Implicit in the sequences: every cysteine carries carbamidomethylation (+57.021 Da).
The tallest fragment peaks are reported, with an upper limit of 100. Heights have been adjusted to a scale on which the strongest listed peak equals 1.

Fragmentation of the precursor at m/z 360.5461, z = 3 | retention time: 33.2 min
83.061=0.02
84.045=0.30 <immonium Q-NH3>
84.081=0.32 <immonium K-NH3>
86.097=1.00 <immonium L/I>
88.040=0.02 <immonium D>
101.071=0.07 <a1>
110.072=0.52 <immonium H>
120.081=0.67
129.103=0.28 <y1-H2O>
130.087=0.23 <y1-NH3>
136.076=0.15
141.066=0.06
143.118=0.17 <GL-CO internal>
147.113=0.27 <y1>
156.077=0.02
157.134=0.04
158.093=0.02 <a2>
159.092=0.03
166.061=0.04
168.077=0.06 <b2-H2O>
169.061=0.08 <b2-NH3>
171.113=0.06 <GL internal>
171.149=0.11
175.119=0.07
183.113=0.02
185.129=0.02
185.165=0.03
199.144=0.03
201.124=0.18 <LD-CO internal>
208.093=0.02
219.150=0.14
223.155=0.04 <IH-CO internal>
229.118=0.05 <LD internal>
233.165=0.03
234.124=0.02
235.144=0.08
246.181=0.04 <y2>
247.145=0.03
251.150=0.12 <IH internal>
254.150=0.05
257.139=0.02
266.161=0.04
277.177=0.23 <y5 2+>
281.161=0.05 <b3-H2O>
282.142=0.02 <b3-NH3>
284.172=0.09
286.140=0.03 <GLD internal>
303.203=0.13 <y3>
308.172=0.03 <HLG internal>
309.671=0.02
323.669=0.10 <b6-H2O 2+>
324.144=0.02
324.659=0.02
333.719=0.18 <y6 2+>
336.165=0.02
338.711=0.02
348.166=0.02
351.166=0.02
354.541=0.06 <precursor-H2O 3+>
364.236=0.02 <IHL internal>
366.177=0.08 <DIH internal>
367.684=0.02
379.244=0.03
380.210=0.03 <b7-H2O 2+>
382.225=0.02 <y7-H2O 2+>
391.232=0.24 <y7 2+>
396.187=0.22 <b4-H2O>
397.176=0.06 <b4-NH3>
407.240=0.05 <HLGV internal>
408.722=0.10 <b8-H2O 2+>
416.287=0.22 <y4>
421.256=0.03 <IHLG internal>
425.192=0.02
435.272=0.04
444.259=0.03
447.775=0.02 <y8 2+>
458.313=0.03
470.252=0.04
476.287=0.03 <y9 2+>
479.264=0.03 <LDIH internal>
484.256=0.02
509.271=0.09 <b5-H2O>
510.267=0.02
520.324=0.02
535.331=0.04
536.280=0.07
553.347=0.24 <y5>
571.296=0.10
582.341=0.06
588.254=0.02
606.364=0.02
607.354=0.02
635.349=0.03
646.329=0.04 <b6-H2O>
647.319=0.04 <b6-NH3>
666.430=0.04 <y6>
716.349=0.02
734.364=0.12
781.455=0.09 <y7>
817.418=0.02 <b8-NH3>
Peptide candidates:
- QGLDIHLGVK | 99%
Monoisotopic mass: 1078.6135 Da; Cleavages seen: 9 of 9; Order not fixed by the main ion series: none

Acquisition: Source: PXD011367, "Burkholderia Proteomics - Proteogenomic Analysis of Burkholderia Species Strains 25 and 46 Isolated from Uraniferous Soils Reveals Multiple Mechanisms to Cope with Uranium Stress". The material is from Burkholderia sp. H5.7(2011). Proteolysis: trypsin. Instrument of acquisition: Q Exactive.